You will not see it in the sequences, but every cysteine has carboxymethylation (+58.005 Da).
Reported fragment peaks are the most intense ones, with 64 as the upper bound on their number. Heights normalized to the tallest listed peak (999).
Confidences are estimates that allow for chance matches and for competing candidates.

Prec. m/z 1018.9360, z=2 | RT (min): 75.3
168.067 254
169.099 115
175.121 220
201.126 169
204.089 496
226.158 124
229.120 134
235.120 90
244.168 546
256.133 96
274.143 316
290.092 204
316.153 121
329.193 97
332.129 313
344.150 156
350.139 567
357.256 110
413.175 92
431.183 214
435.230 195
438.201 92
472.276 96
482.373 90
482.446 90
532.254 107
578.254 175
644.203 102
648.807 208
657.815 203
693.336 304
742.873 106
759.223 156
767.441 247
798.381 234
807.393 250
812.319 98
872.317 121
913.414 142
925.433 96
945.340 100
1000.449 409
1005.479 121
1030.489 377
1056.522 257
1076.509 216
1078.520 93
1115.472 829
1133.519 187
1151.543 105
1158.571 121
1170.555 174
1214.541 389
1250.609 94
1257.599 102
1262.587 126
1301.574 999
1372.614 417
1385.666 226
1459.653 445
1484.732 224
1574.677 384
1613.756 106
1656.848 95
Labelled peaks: 1301.574 [y11]; 1115.472 [y9]; 350.139 [b3]; 244.168 [y2]; 1459.653 [y13]; 1372.614 [y12]; 1000.449 [y8]; 1214.541 [y10]; 1574.677 [y14]; 332.129 [b3-H2O]; 798.381 [y6]; 431.183 [internal-SDLD]; 578.254 [b5]; 201.126 [internal-DL-CO]; 344.150 [internal-DLD]; 913.414 [y7]; 229.120 [internal-DL]; 226.158 [y2-H2O]; 316.153 [internal-SDL]; 357.256 [y3]
Best candidate: FSDLDSASVDSDM(diox)YDLPK (strong, 90%)
PTMs: dioxidation on M13; Molecular formula: C86H129N19O36S; Monoisotopic mass: 2035.8568 Da; Intensity explained: 49%

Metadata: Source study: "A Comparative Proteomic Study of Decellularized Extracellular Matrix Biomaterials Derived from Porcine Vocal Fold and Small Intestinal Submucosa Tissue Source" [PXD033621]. Sampled organism(s): Sus scrofa. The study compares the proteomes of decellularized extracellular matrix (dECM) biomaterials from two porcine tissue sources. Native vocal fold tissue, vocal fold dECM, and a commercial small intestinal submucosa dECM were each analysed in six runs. Sample details: material: small intestinal submucosa; treatment: decellularized (commercial). The proteins were cleaved with trypsin. The peptides were measured on Orbitrap Fusion.